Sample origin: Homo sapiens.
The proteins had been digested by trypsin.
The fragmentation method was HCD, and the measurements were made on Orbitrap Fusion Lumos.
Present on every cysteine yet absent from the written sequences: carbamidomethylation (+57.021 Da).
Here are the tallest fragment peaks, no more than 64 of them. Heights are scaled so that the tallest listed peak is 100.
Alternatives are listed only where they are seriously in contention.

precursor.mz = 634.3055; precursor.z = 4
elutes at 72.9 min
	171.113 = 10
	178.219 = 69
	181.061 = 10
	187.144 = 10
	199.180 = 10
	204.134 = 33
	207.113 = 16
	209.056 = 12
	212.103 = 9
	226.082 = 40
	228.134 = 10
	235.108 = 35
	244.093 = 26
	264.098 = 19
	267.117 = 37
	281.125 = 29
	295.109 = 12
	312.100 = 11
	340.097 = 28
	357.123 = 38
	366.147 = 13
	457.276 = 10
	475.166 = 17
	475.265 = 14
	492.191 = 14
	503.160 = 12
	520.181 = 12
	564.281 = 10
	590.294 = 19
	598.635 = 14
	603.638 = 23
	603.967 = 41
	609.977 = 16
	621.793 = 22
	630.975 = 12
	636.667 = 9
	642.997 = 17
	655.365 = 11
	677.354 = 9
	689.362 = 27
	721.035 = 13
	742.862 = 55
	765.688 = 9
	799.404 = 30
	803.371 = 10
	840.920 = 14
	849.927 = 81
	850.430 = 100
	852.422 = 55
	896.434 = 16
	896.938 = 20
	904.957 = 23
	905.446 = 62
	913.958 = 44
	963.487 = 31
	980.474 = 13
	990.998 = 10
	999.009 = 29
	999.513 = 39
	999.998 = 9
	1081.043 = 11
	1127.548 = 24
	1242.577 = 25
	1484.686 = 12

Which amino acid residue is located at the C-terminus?
K = lysine.

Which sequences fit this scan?
ENMYAVQTLK[GG]DFQYVDRDGK, very high

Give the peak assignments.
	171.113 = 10 AV internal
	178.219 = 69 ?
	181.061 = 10 ?
	187.144 = 10 ?
	199.180 = 10 ?
	204.134 = 33 y2
	207.113 = 16 YA-CO internal
	209.056 = 12 ?
	212.103 = 9 ?
	226.082 = 40 b2-H2O
	228.134 = 10 VQ internal
	235.108 = 35 YA internal
	244.093 = 26 b2
	264.098 = 19 ?
	267.117 = 37 MY-CO internal
	281.125 = 29 ?
	295.109 = 12 MY internal
	312.100 = 11 ?
	340.097 = 28 ?
	357.123 = 38 b3-H2O
	366.147 = 13 MYA internal
	457.276 = 10 TLK[GG] internal
	475.166 = 17 ?
	475.265 = 14 y4
	492.191 = 14 ?
	503.160 = 12 ?
	520.181 = 12 b4-H2O
	564.281 = 10 y9 2+
	590.294 = 19 y5
	598.635 = 14 ?
	603.638 = 23 ?
	603.967 = 41 ?
	609.977 = 16 ?
	621.793 = 22 y10 2+
	630.975 = 12 ?
	636.667 = 9 ?
	642.997 = 17 ?
	655.365 = 11 ?
	677.354 = 9 ?
	689.362 = 27 y6
	721.035 = 13 ?
	742.862 = 55 y11 2+
	765.688 = 9 ?
	799.404 = 30 y12 2+
	803.371 = 10 ?
	840.920 = 14 y13-H2O 2+
	849.927 = 81 y13 2+
	850.430 = 100 y13 2+ M+1
	852.422 = 55 y7
	896.434 = 16 ?
	896.938 = 20 ?
	904.957 = 23 y14-H2O 2+
	905.446 = 62 y14-NH3 2+
	913.958 = 44 y14 2+
	963.487 = 31 y15 2+
	980.474 = 13 y8
	990.998 = 10 ?
	999.009 = 29 y16 2+
	999.513 = 39 y16 2+ M+1
	999.998 = 9 ?
	1081.043 = 11 ?
	1127.548 = 24 y9
	1242.577 = 25 y10
	1484.686 = 12 ?

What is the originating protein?
Epsin-1 (EPN1, Q9Y6I3), residues 98 to 117.

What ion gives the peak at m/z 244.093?
m/z 244.093 = b2; the first 2 residues (EN), charge 1+.

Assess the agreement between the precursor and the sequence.
That is an error of +0.9 ppm, since the calculated m/z is 634.3050.

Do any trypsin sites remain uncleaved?
Missed sites: 1, after R17.